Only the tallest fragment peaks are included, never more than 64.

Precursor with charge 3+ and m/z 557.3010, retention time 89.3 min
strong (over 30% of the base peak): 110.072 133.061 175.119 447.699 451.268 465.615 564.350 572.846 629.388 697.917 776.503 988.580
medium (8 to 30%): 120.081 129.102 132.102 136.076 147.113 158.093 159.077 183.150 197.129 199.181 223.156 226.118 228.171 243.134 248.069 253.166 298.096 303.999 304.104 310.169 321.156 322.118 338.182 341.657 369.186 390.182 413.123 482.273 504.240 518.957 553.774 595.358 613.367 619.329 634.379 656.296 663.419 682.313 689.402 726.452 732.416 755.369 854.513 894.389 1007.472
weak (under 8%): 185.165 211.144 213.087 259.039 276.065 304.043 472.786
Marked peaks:
mz,ion
175.119,y1+
338.182,y2+
451.268,y3+
564.350,y4+
663.419,y5+
776.503,y6+
988.580,y8+
572.846,y9++
629.388,y10++
697.917,y11++
465.615,y11+++
518.957,y12+++
276.065,b2+
413.123,b3+
682.313,b5+
341.657,b5++
390.182,b6++
894.389,b7+
447.699,b7++
1007.472,b8+
504.240,b8++
553.774,b9++
158.093,y1-NH3+
321.156,y2-NH3+
689.402,y11-NH3++
248.069,a2+
213.087,int PD
298.096,int C[Carbamidomethyl]H
369.186,int RPD
482.273,int IRPD
110.072,imm(H)
136.076,imm(Y)
Shortlist:
1) DC[Carbamidomethyl]HIRPDLVLIYR: 99%
Modified residues: carbamidomethylation on C2; Elemental formula: C74H120N22O20S; Calculated mass: 1668.8770 Da; Matched intensity: 69%; Protein: Addiction module toxin (HCBAA847_0037, A0AAI8MLS0); Location: 57-69; Taxon: Helicobacter cinaedi; Precursor neutral mass: 1668.881 Da; Order not fixed by the main ion series: none

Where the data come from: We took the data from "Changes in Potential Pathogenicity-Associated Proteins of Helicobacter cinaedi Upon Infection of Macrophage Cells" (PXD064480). Source species: Helicobacter cinaedi CCUG 18818 = ATCC BAA-847. Sample conditions: strain: ATCC BAA-847. enzyme=trypsin. The experiment used Q Exactive HF as its mass spectrometer.